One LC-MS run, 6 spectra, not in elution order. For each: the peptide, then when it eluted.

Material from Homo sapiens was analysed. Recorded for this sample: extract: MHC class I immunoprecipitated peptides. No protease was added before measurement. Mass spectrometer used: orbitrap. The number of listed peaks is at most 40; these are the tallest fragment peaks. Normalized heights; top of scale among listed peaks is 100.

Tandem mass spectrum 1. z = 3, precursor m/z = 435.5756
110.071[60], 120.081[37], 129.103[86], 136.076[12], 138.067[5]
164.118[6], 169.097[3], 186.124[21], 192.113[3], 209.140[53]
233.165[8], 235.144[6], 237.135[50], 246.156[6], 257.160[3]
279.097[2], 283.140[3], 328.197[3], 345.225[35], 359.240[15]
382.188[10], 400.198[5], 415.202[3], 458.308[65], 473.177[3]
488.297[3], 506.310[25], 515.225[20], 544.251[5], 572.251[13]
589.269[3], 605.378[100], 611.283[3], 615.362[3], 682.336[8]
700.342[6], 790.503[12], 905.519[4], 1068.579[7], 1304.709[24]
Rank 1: HVYDGKFLARV (confident, 99%)
What each peak is: 110.07 = imm. H; 120.08 = imm. F; 136.08 = imm. Y; 186.12 = internal GK; 209.14 = a2; 237.14 = b2; 257.16 = y2-NH3; 279.10 = internal YD; 328.20 = y3-NH3; 345.23 = y3; 382.19 = b3-H2O; 400.20 = b3; 415.20 = b7-H2O++; 458.31 = y4; 488.30 = internal FLAR; 515.23 = b4; 544.25 = a5; 572.25 = b5; 605.38 = y5; 682.34 = b6-H2O; 700.34 = b6; 790.50 = y7; 905.52 = y8; 1068.58 = y9; 1304.71 = precursor
Eluted at 55.5 min

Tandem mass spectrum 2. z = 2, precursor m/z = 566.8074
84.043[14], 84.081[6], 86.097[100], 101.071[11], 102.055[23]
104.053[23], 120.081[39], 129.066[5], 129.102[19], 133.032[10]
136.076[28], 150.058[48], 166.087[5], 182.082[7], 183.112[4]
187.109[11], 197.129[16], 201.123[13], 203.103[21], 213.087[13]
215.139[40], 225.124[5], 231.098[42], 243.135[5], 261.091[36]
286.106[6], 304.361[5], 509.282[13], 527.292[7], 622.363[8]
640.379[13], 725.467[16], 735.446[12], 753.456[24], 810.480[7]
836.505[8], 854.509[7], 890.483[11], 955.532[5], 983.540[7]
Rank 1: EIQRLITEM (confident, 99%)
What each peak is: 84.04 = imm. E-H2O; 86.10 = imm. L/I; 101.07 = imm. Q; 102.06 = a1; 104.05 = imm. M; 150.06 = y1; 203.10 = internal TE-CO; 213.09 = internal TE-H2O; 215.14 = a2; 225.12 = b2-H2O; 231.10 = internal TE; 243.14 = b2; 261.09 = y2-H2O; 509.28 = b4-H2O; 527.29 = b4; 622.36 = b5-H2O; 640.38 = b5; 725.47 = a6; 735.45 = b6-H2O; 753.46 = b6; 836.51 = b7-H2O; 854.51 = b7; 890.48 = y7; 983.54 = b8
Eluted at 71.4 min

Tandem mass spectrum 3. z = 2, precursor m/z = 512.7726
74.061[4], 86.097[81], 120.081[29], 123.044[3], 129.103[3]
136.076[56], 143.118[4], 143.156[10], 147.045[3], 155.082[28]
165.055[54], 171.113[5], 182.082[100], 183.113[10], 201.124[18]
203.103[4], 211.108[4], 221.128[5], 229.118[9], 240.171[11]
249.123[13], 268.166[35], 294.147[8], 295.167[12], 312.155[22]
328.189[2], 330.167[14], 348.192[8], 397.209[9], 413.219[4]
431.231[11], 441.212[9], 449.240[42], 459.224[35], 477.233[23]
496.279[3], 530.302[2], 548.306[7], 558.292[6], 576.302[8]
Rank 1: EVTFVPGLY (confident, 99%)
What each peak is: 74.06 = imm. T; 86.10 = imm. L/I; 120.08 = imm. F; 136.08 = imm. Y; 143.12 = internal GL-CO; 155.08 = internal PG; 171.11 = internal GL; 182.08 = y1; 201.12 = a2; 211.11 = b2-H2O; 221.13 = internal TF-CO; 229.12 = b2; 249.12 = internal TF; 268.17 = internal PGL; 295.17 = y2; 312.16 = b3-H2O; 330.17 = b3; 348.19 = internal VTF; 431.23 = y4-H2O; 449.24 = y4; 459.22 = b4-H2O; 477.23 = b4; 548.31 = y5; 558.29 = b5-H2O; 576.30 = b5
Eluted at 95.7 min

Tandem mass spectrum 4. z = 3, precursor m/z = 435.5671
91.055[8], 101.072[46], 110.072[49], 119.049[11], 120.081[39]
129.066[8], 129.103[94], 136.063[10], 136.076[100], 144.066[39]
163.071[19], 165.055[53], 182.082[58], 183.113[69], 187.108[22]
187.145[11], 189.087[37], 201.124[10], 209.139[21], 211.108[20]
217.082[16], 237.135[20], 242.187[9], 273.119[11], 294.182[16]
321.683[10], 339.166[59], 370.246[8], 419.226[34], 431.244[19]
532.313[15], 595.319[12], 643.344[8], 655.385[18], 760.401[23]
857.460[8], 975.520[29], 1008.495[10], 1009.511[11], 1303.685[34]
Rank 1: DTISKSELHKF (confident, 99%)
What each peak is: 110.07 = imm. H; 120.08 = imm. F; 189.09 = a2; 217.08 = b2; 294.18 = y2; 431.24 = y3; 760.40 = y6; 975.52 = y8
Eluted at 44.1 min

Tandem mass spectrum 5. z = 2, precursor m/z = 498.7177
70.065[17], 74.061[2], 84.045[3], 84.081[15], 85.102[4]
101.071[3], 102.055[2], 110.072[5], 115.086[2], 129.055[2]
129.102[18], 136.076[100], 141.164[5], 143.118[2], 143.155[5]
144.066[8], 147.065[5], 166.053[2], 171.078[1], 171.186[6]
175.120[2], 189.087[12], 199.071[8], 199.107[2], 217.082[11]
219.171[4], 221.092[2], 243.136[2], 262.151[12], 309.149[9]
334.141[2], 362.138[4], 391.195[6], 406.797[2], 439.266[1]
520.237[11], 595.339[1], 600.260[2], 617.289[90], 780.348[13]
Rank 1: DTYPEESR (confident, 99%)
What each peak is: 70.07 = imm. P; 74.06 = imm. T; 84.05 = imm. E-H2O; 102.06 = imm. E; 136.08 = imm. Y; 175.12 = y1; 189.09 = a2; 199.07 = b2-H2O; 217.08 = b2; 262.15 = y2; 309.15 = y5++; 362.14 = b3-H2O; 391.20 = y3; 520.24 = y4; 600.26 = y5-NH3; 617.29 = y5; 780.35 = y6
Eluted at 27.0 min

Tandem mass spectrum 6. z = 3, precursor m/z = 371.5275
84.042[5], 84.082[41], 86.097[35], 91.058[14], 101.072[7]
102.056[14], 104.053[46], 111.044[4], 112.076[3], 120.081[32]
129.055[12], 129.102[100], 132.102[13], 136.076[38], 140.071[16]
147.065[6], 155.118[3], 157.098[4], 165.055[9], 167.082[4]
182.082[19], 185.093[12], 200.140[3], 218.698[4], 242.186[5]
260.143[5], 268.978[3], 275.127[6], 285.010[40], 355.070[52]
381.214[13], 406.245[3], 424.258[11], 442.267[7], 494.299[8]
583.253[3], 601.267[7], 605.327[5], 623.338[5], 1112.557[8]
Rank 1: ETMKELKAY (confident, 99%)
What each peak is: 84.08 = imm. K-NH3; 86.10 = imm. L/I; 102.06 = a1; 104.05 = imm. M; 136.08 = imm. Y; 182.08 = y1; 381.21 = y3; 442.27 = internal ELKA; 494.30 = y4; 601.27 = b5-H2O; 605.33 = y5-H2O; 623.34 = y5
Eluted at 42.3 min